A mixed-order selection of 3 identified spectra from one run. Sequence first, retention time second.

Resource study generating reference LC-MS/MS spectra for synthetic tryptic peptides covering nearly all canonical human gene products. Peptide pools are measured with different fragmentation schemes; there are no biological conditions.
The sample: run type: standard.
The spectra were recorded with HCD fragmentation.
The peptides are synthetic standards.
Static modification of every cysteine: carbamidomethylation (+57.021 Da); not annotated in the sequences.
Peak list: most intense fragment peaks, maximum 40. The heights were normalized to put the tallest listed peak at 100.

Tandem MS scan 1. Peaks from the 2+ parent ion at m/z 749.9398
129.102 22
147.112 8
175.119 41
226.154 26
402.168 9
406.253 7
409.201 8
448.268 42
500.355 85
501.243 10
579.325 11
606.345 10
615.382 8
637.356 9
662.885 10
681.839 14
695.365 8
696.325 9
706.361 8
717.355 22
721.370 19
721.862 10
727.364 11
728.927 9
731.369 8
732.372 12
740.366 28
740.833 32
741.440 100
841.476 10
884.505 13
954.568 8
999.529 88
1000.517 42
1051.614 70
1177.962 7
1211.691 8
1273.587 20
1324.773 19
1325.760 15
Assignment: KYRPIPEDVLLR (0.99)
Annotation: 175.119 (y1), 500.355 (y4), 615.382 (y5), 841.476 (y7), 954.568 (y8), 1051.614 (y9), 448.268 (b3), 884.505 (b7), 999.529 (b8), 1211.691 (b10), 606.345 (b10^2+), 1324.773 (b11), 662.885 (b11^2+), 741.440 (precursor-NH3^2+)
Eluted at 32.4 min

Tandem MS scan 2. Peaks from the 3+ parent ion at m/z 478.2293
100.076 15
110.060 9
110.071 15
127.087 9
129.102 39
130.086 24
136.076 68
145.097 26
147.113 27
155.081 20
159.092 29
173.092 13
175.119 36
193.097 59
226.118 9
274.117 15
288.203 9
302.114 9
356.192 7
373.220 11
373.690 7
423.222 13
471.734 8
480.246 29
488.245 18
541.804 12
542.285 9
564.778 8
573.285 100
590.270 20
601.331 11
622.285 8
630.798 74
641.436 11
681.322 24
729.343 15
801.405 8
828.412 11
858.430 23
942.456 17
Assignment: ATDWNVRGCPTR (0.99)
Annotation: 175.119 (y1), 373.220 (y3), 590.270 (y5), 373.690 (y6^2+), 423.222 (y7^2+), 480.246 (y8^2+), 573.285 (y9^2+), 630.798 (y10^2+), 681.322 (y11^2+), 173.092 (b2), 356.192 (y3-NH3), 729.343 (y6-NH3), 828.412 (y7-NH3), 942.456 (y8-NH3), 471.734 (y8-NH3^2+), 622.285 (y10-NH3^2+), 155.081 (b2-H2O), 145.097 (a2), 274.117 (int DW-CO), 302.114 (int DW), 159.092 (imm W)
Eluted at 21.0 min

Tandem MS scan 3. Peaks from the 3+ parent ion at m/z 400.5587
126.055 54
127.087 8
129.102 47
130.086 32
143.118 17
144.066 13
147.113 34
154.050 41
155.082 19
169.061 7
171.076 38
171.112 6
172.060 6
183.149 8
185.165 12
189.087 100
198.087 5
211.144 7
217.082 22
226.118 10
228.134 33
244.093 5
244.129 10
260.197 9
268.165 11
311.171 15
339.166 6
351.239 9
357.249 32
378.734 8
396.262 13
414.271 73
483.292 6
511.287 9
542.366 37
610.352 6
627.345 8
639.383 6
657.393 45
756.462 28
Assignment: SEGGLVDKGPLK (0.99)
Annotation: 147.113 (y1), 260.197 (y2), 357.249 (y3), 414.271 (y4), 542.366 (y5), 657.393 (y6), 756.462 (y7), 378.734 (y7^2+), 217.082 (b2), 129.102 (y1-H2O), 130.086 (y1-NH3), 396.262 (y4-H2O), 639.383 (y6-H2O), 483.292 (y10-H2O^2+), 189.087 (a2), 127.087 (int GP-CO), 143.118 (int GL-CO), 155.082 (int GP), 171.112 (int GL), 183.149 (int PL-CO), 211.144 (int PL), 228.134 (int GGL), 244.093 (int EGG), 244.129 (int DK), 268.165 (int GPL)
Eluted at 23.3 min